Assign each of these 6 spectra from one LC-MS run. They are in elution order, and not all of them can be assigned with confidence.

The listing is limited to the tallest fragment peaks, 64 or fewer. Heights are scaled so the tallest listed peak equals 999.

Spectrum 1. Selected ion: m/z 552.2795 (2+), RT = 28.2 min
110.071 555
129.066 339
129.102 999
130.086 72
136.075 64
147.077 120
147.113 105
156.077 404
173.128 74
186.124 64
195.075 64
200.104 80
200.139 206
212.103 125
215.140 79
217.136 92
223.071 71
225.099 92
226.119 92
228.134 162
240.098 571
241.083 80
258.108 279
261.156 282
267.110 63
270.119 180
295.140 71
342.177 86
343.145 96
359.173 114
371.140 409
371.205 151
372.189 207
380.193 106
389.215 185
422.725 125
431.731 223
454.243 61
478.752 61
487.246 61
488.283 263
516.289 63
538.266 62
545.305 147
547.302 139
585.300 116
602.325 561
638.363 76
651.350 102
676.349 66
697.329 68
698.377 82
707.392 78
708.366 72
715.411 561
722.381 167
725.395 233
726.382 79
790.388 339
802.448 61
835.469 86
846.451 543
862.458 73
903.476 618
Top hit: EQMLNVQNK (99%)
Residues the ladder does not order: E1-Q2
Fragment annotation: 129.102: y1-H2O, 130.086: y1-NH3, 147.113: y1, 240.098: b2-H2O, 241.083: b2-NH3, 258.108: b2, 261.156: y2, 342.177: internal NVQ, 359.173: internal MLN, 371.140: b3-H2O, 371.205: y3-H2O, 372.189: y3-NH3, 389.215: y3, 488.283: y4, 585.300: y5-NH3, 602.325: y5, 697.329: b6-H2O, 698.377: y6-NH3, 715.411: y6, 846.451: y7

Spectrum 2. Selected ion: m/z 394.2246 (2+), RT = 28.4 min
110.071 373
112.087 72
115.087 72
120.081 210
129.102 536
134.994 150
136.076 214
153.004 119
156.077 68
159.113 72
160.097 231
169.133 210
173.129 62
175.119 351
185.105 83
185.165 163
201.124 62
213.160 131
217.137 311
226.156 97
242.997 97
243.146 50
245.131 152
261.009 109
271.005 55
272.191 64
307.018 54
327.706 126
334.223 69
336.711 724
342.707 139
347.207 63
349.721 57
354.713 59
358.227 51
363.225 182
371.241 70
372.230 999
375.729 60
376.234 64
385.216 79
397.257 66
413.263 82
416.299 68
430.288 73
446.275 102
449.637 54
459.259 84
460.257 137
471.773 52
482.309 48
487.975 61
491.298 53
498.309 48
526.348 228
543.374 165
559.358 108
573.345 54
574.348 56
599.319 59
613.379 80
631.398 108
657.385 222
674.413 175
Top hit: unknown

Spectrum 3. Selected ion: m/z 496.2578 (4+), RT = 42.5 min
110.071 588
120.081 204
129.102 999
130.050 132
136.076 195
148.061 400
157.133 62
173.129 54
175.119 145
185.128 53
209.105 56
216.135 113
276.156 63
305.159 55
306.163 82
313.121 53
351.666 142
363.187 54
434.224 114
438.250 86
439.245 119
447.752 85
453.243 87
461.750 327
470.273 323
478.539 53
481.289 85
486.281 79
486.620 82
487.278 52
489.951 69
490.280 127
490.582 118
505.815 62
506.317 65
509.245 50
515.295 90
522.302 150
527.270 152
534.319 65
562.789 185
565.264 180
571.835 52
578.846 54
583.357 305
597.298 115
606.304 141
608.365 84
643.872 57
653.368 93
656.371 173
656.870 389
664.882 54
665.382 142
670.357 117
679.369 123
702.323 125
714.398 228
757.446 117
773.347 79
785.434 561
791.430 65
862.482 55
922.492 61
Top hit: ASGANFEYIIAEKRGKNN (60%)
Fragment annotation: 120.081: Imm-F, 136.076: Imm-Y, 515.295: y9++, 571.835: y10++, 653.368: y11++, 791.430: y13++
Likely interfering peptide: RVVDLMAHMASKE (3+, m/z 496.26): 148.061: y1, 276.156: y2, 363.187: y3, 434.224: y4, 470.273: b4, 565.264: y5, 583.357: b5, 702.323: y6, 714.398: b6, 785.434: b7, 922.492: b8

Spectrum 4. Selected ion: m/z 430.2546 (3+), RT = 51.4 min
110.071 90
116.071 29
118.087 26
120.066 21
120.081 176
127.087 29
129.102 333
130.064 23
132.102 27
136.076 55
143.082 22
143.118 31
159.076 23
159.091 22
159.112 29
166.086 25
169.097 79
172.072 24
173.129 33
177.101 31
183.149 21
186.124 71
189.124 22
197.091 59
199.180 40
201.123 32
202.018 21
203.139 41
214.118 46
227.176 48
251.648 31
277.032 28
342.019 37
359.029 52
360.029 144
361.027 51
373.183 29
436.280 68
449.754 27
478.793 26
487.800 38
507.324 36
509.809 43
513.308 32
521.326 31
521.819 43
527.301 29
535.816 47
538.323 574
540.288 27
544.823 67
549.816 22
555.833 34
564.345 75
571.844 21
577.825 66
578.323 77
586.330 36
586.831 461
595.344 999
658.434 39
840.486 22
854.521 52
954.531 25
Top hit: VNGFGRIGRLVT (98%)
Taxon: Homo sapiens
Residues the ladder does not order: G5-L10
Fragment annotation: 120.066: y1, 120.081: Imm-F, 172.072: internal NG, 186.124: a2, 197.091: b2-NH3, 201.123: y2-H2O, 214.118: b2, 436.280: y8++, 509.809: y9++, 527.301: b10-NH3++, 535.816: b10++, 538.323: y10++, 586.831: y11-NH3++, 595.344: y11++, 854.521: y8-NH3

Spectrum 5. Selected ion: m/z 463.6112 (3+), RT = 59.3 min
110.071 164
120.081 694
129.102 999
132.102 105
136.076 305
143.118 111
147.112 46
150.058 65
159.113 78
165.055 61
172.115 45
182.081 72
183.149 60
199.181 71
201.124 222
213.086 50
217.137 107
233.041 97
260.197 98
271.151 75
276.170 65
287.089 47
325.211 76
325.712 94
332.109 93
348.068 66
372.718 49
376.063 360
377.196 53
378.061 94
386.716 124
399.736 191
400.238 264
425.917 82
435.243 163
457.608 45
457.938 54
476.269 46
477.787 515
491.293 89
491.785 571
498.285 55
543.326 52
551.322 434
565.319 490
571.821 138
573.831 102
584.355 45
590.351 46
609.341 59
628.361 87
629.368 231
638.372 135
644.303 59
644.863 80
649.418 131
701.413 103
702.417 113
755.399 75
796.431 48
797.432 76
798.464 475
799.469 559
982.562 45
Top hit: RMRTNLPIFKL (90%)
Taxon: Homo sapiens
Residues the ladder does not order: R1-L6
Fragment annotation: 120.081: Imm-F, 132.102: y1, 260.197: y2, 386.716: b6++, 435.243: b7++, 457.608: precursor-H2O+++, 457.938: precursor-NH3+++, 491.785: b8++, 565.319: b9++, 629.368: b10++, 755.399: b6-NH3, 982.562: b8
Likely interfering peptide: RGLGLSPDLVVCR (3+, m/z 462.26): 377.196: y3, 476.269: y4, 584.355: b6, 796.431: b8

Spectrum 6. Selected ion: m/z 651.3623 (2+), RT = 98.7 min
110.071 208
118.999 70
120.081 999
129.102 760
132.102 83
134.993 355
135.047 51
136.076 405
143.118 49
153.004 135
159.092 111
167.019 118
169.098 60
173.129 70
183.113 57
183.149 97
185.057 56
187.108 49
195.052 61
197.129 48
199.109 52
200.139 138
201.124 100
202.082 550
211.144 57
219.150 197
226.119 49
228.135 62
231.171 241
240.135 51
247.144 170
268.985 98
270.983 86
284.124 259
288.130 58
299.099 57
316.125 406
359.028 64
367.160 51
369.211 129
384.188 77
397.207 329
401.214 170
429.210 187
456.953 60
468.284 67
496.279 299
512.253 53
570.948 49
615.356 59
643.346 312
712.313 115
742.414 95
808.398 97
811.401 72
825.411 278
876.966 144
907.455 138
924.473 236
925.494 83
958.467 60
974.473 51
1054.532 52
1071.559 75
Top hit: SNNIPADIVFVL (90%)
Taxon: Homo sapiens
Residues the ladder does not order: S1-N2, P5-I8
Fragment annotation: 120.081: Imm-F, 132.102: y1, 185.057: b2-NH3, 202.082: b2, 231.171: y2, 284.124: internal PAD, 288.130: a3, 299.099: b3-NH3, 316.125: b3, 397.207: internal IPAD, 401.214: a4, 429.210: b4, 496.279: internal PADIV, 643.346: internal PADIVF, 825.411: b8, 907.455: b9-NH3, 924.473: b9

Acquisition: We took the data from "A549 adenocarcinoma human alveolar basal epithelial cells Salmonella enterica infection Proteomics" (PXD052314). The study's record names Escherichia coli and Homo sapiens. Sample conditions: strain: A549; material: cells. The peptides were analyzed without enzymatic digestion. Instrument = Orbitrap Exploris 480; fragmentation = HCD.